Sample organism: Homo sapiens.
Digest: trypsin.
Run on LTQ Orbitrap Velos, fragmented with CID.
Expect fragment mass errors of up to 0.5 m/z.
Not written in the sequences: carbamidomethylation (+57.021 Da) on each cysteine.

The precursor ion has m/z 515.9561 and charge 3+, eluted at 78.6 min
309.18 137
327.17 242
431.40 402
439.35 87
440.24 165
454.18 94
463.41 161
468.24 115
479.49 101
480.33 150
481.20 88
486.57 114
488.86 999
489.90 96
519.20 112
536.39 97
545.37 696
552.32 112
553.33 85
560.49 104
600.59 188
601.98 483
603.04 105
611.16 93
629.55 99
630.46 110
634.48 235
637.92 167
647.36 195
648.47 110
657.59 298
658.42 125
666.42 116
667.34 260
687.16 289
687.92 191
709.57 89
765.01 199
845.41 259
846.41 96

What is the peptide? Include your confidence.
1) QSQLIDTLQHQVK[+8.0142] (confidence 0.99)

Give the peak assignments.
519.20 = y4 | 647.36 = y5 | 431.40 = y7++ | 488.86 = y8++ | 545.37 = y9++ | 601.98 = y10++ | 709.57 = y12++ | 327.17 = b3-NH3 | 440.24 = b4-NH3 | 552.32 = b5-H2O | 648.47 = y5 iso1

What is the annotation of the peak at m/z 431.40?
You are looking at y7++ at m/z 431.40, which corresponds to the last 7 residues (TLQHQVK), charge 2+.

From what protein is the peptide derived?
Uveal autoantigen with coiled-coil domains and ankyrin repeats (UACA, Q9BZF9), residues 1352 to 1364.